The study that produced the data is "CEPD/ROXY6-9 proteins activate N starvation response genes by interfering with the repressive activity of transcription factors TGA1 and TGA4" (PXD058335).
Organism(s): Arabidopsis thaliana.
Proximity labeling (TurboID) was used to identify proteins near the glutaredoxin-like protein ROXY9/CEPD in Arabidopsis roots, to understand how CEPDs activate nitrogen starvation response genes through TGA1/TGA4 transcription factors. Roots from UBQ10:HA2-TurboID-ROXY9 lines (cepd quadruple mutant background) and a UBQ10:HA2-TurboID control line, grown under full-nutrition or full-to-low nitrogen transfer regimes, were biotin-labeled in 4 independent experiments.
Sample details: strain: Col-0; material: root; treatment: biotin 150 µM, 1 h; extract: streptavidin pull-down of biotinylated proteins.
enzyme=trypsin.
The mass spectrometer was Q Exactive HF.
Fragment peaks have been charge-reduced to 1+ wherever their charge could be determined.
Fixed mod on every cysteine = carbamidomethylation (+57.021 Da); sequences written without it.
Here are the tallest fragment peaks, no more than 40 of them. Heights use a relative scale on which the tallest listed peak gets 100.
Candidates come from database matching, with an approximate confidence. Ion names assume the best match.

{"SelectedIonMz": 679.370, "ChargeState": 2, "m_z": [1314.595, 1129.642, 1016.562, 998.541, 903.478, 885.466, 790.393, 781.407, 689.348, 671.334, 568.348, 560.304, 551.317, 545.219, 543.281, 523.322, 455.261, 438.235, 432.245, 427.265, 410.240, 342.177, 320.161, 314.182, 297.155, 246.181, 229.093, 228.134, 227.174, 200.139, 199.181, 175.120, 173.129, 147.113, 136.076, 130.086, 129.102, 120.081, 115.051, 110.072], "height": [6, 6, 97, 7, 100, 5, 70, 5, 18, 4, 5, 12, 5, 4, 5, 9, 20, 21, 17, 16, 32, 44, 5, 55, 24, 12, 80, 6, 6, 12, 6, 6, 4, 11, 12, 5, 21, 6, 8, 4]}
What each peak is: 147.113 (y1 +K), 246.181 (y2 +V), 432.245 (y4 +GE), 560.304 (y5 +Q), 689.348 (y6 +E), 790.393 (y7 +T), 903.478 (y8 +L), 1016.562 (y9 +L), 1129.642 (y10 +I), 115.051 (b2 +GG), 229.093 (b3 +N), 342.177 (b4 +I), 455.261 (b5 +L), 568.348 (b6 +L), 129.102 (y1-H2O), 130.086 (y1-NH3), 543.281 (y5-NH3), 671.334 (y6-H2O), 885.466 (y8-H2O), 438.235 (b5-NH3), 551.317 (b6-NH3), 781.407 (b8-NH3), 314.182 (a4), 427.265 (a5), 199.181 (internal-IL-CO), 200.139 (internal-NI-CO), 227.174 (internal-IL), 228.134 (internal-NI)
Peptide matches:
#1 GGNILLTEQGEVK | near certain
Modifications: none; Calculated monoisotopic mass: 1356.7249 Da; Matched intensity: 85%; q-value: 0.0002